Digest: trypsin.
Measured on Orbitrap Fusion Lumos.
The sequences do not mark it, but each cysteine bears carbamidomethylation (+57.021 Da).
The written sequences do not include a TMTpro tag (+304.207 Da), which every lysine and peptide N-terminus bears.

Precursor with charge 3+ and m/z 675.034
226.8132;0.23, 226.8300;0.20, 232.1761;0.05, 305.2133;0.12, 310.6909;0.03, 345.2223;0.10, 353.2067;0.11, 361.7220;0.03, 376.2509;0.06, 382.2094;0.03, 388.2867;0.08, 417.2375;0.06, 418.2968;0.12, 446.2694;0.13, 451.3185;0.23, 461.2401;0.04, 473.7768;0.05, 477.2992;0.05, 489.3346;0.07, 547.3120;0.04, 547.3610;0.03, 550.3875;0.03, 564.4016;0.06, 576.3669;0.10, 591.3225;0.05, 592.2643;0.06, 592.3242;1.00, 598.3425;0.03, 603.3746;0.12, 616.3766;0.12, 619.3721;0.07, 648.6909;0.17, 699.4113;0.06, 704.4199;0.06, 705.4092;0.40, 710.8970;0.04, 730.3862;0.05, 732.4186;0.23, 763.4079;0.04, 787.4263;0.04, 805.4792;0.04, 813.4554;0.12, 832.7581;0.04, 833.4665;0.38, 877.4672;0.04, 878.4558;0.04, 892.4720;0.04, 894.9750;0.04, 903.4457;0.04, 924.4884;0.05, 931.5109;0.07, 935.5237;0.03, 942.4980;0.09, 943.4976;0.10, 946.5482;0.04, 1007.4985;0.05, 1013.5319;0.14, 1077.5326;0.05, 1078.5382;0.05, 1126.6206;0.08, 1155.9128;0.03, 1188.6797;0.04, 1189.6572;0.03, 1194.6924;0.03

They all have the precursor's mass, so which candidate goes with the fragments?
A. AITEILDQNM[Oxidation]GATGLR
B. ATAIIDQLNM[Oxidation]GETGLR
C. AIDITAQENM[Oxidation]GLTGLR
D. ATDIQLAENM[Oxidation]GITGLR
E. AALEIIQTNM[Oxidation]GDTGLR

D. Matches (b and y ions) = 5 for A, 4 for B, 8 for C, 12 for D and 3 for E.

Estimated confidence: secure
Marked peaks:
cleaved tag	305.21
y3	345.22
b1	376.25
y7(2+)	382.21
y4	446.27
b2	477.30
b3	592.32
y6	616.38
y7-CH4SO	699.41
b4	705.41
y7	763.41
y8-CH4SO	813.46
b5	833.47
y9-CH4SO	942.50
y9-CH4SO 13C	943.50
b6	946.55
y10-CH4SO	1013.53
y10	1077.53
y10 13C	1078.54
y11-CH4SO	1126.62